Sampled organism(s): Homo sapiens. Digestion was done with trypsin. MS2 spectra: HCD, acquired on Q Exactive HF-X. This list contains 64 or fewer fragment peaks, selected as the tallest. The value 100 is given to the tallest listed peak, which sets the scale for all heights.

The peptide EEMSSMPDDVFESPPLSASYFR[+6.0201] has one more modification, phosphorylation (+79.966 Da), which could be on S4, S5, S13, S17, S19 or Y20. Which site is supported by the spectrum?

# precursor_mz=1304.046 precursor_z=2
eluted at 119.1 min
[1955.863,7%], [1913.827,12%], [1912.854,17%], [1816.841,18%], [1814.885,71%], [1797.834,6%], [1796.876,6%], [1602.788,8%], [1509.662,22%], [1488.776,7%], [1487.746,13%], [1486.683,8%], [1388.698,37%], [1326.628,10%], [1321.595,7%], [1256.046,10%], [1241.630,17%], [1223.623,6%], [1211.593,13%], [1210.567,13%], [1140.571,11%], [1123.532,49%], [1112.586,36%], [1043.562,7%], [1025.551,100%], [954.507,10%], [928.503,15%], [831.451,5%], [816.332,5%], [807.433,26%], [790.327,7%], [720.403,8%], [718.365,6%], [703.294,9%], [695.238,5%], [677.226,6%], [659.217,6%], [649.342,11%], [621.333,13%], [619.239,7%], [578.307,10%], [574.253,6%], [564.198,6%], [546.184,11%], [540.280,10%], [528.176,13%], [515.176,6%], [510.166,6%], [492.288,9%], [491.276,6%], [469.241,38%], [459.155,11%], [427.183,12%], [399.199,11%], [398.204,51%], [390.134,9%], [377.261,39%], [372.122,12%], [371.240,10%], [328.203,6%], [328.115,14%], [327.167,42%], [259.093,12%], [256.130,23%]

The site turns out to be S17: EEMSSMPDDVFESPPLS[+79.9663]ASYFR[+6.0201]. y4 at 578.307 and y5 at 649.342 can be matched with the modification on S17, but not with it on S19. Ion evidence (y3 at 491.276, y4 at 578.307 and y5 at 649.342) fits S17, not Y20. y6 at 816.332 and y9 at 1123.532: consistent with S17, not with S13.

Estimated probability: 98%
Peaks accounted for: b2 259.093, PDD internal 328.115, y2 328.203, b3-H2O 372.122, b3 390.134, PDDV internal 427.183, b4-H2O 459.155, y3 491.276, b5-H2O 546.184, b5 564.198, PDDVF internal 574.253, y4 578.307, y5 649.342, b6-H2O 677.226, b6 695.238, PDDVFE internal 703.294, y6-H3PO4 718.365, y6 816.332, y7-H3PO4 831.451, y8-H3PO4 928.503, y9-H3PO4 1025.551, y10-H3PO4 1112.586, y9 1123.532, y10 1210.567, y11-H3PO4 1241.630, y11-H2O 1321.595, y12-H3PO4 1388.698, y12 1486.683, y14-H3PO4 1602.788, y16-H3PO4 1814.885, y16 1912.854